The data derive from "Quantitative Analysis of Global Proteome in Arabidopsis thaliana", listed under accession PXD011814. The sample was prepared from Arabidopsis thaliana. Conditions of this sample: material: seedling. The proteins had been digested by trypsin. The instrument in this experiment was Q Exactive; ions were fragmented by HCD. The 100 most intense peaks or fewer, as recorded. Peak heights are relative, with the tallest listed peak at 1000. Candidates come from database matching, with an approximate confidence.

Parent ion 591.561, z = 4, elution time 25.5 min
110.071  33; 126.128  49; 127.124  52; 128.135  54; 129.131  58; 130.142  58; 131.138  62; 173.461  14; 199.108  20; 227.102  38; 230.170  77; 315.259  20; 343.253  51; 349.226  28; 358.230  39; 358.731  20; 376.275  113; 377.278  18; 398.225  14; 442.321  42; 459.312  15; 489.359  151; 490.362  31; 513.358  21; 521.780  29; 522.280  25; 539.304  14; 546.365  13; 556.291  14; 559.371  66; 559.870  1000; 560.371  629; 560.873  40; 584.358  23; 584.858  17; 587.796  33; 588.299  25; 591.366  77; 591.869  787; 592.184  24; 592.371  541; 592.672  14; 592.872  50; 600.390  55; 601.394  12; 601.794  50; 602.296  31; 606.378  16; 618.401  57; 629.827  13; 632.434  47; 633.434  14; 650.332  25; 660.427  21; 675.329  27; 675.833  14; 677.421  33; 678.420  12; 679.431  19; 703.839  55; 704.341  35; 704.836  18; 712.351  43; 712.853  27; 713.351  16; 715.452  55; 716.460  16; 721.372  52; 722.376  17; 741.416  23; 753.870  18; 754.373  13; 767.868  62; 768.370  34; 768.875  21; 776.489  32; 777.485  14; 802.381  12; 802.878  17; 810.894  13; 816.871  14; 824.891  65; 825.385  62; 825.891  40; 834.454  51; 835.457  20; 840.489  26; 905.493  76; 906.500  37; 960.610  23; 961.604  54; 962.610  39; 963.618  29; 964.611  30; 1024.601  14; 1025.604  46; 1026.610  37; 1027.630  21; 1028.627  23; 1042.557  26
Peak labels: y1 at 376.28 | y2 at 489.36 | y3 at 618.40 | y4 at 715.45 | y4²⁺ at 358.23 | b3 at 650.33 | b4 at 721.37 | b5 at 834.45 | b6 at 905.49 | b7 at 1042.56 | b7²⁺ at 521.78 | b8²⁺ at 601.79 | b9²⁺ at 675.33 | b10²⁺ at 703.84 | b11²⁺ at 767.87 | b12²⁺ at 824.89 | y3-H2O at 600.39 | y4-H2O²⁺ at 349.23 | imm(H) at 110.07 | tag ion at 230.17 | tag reporter at 126.13 | tag reporter at 127.12 | tag reporter at 128.14 | tag reporter at 129.13 | tag reporter at 130.14 | tag reporter at 131.14 | y4²⁺+i at 358.73 | y1+i at 377.28 | y2+i at 490.36 | b7²⁺+i at 522.28 | y3-H2O+i at 601.39 | b8²⁺+i at 602.30 | b9²⁺+i at 675.83 | b10²⁺+i at 704.34 | b10²⁺+2i at 704.84 | y4+i at 716.46 | b4+i at 722.38 | b11²⁺+i at 768.37 | b11²⁺+2i at 768.88 | b12²⁺+i at 825.39 | b12²⁺+2i at 825.89 | b5+i at 835.46 | b6+i at 906.50
Possible peptides: {"[TMT6plex]-EYQALAHC[Carbamidomethyl]FGQNPELK[TMT6plex]": 0.99}
Calculated mass: 2362.2145 Da; Backbone bonds with an ion: 13 of 15